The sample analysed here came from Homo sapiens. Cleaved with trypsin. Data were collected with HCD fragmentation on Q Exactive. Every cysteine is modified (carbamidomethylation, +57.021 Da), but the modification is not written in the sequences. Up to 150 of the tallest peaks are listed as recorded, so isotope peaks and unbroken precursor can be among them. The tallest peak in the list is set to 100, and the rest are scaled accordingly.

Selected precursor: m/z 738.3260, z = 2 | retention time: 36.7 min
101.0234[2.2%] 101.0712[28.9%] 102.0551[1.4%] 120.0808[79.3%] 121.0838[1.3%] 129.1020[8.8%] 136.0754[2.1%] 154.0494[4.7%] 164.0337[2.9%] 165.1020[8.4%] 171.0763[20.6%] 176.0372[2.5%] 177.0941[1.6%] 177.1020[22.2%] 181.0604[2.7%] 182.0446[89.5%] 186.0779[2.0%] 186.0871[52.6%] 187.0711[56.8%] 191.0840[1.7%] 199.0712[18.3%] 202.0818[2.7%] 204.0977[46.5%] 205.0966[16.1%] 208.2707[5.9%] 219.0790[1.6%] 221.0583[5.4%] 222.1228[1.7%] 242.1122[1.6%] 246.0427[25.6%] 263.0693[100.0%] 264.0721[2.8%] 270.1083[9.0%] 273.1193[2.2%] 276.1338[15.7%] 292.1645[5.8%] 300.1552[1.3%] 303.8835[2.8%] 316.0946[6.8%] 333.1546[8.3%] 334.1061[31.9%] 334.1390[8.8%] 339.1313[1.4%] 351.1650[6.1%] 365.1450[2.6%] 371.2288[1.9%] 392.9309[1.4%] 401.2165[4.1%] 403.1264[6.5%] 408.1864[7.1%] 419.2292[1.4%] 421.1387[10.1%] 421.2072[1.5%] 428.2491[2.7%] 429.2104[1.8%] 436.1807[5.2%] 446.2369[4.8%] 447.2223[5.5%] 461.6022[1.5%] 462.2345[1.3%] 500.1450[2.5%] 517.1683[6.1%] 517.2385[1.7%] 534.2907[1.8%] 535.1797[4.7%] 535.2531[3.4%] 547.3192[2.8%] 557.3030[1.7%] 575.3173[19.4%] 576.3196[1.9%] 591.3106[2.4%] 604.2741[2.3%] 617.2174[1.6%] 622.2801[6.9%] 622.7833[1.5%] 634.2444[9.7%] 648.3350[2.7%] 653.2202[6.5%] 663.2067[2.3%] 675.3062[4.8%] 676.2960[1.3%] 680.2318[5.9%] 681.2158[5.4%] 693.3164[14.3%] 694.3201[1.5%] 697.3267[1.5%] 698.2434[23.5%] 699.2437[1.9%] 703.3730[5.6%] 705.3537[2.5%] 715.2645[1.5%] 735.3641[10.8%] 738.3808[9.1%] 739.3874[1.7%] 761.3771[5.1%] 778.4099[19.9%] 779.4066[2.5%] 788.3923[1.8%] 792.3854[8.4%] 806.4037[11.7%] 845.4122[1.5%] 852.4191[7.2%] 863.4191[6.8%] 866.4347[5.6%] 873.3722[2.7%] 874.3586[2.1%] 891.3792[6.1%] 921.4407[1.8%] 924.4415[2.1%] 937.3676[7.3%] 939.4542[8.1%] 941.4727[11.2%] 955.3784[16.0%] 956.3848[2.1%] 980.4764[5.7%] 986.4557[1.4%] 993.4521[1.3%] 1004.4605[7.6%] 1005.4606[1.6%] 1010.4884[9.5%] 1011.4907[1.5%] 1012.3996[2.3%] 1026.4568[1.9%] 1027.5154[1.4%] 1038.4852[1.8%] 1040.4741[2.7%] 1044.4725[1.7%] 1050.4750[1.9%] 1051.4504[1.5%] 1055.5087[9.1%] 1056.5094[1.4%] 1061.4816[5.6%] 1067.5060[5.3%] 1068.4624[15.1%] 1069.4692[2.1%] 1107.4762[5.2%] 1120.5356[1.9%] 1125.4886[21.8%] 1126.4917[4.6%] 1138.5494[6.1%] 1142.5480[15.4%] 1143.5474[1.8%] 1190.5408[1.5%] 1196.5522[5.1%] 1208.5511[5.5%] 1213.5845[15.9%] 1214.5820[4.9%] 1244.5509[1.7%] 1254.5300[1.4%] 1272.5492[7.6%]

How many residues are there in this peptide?
The peptide is 13 residues long.

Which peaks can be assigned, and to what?
imm(Q) 101.0712, imm(E) 102.0551, imm(F) 120.0808, imm(F) iso1 121.0838, imm(Y) 136.0754, internal GF-28 177.1020, y2-18 186.0871, y2-17 187.0711, internal M[Oxidation]A-28 191.0840, b2-64 199.0712, internal SN 202.0818, y2 204.0977, internal GF 205.0966, internal M[Oxidation]A 219.0790, b2 263.0693, b2 iso1 264.0721, b3-64 270.1083, internal ASN 273.1193, internal FQ 276.1338, internal YK 292.1645, internal ELG 300.1552, b3-18 316.0946, y3-18 333.1546, b3 334.1061, y3-17 334.1390, y3 351.1650, internal SNY 365.1450, internal KEL 371.2288, b4-18 403.1264, y4 408.1864, b4 421.1387, internal YKE 421.2072, internal KELG 428.2491, internal ASNY 436.1807, internal LGFQ 446.2369, internal ELGF 447.2223, y8-18^2 462.2345, b5-18 517.1683, internal YKEL 534.2907, b5 535.1797, internal NYKE 535.2531, b6-64 634.2444, b6-18 680.2318, b6-17 681.2158, b6 698.2434, b6 iso1 699.2437, y7-17 761.3771, y7 778.4099, y7 iso1 779.4066, b8-64 891.3792, y8-17 924.4415, b8-18 937.3676, y8 941.4727, b8 955.3784, b8 iso1 956.3848, b9-64 1004.4605, b9-64 iso1 1005.4606, y9-17 1038.4852, a9 1040.4741, b9-17 1051.4504, y9 1055.5087, y9 iso1 1056.5094, b10-64 1061.4816, b9 1068.4624, b9 iso1 1069.4692, b10-18 1107.4762, b10 1125.4886, b10 iso1 1126.4917, y10 1142.5480, y10 iso1 1143.5474, y11-17 1196.5522, b11-64 1208.5511, y11 1213.5845, y11 iso1 1214.5820, a11 1244.5509, b11-18 1254.5300, b11 1272.5492

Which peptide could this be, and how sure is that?
DM[Oxidation]ASNYKELGFQG [99%]

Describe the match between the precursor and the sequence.
The m/z should be 738.3272 in theory, so the error is -1.6 ppm.

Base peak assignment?
Peak m/z 263.0693 -> b2: the first 2 residues (DM), charge 1+.